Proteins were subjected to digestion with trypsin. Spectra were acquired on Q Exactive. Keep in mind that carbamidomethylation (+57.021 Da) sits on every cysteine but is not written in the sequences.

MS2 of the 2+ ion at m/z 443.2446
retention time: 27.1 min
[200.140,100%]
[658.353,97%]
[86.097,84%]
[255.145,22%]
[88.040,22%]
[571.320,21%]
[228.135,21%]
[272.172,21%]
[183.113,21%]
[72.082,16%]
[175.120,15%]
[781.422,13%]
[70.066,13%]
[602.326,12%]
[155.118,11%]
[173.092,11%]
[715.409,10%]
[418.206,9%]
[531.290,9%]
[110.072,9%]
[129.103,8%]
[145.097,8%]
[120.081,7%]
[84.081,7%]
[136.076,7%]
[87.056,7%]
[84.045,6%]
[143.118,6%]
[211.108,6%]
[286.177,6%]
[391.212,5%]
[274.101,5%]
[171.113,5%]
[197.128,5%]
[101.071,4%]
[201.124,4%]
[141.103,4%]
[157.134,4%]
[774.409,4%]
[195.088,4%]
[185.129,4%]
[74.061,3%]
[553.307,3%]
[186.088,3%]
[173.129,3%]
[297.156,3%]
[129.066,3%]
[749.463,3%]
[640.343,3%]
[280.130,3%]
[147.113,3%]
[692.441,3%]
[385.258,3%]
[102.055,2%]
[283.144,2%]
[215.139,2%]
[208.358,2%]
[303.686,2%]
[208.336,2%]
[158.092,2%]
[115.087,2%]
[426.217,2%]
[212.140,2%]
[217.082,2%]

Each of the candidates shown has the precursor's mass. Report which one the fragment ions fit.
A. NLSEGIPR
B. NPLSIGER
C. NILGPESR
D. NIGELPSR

Candidate A, NLSEGIPR. Looking at matched b and y ions, we get 6 for A, 1 for B, 3 for C and 3 for D.

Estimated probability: 0.99
Assignments: y1 +R = 175.120 | y2 +P = 272.172 | y3 +I = 385.258 | y5 +EG = 571.320 | y6 +S = 658.353 | b2 +NL = 228.135 | y1-NH3 = 158.092 | y2-NH3 = 255.145 | y5-H2O = 553.307 | y6-H2O = 640.343 | b2-NH3 = 211.108 | b3-H2O = 297.156 | a1 = 87.056 | a2 = 200.140 | int GI-CO = 143.118 | int GI = 171.113 | int LS-CO = 173.129 | int LS-H2O = 183.113 | int LS = 201.124 | int SE = 217.082 | immonium P = 70.066 | immonium E-H2O = 84.045 | immonium L/I = 86.097 | immonium E = 102.055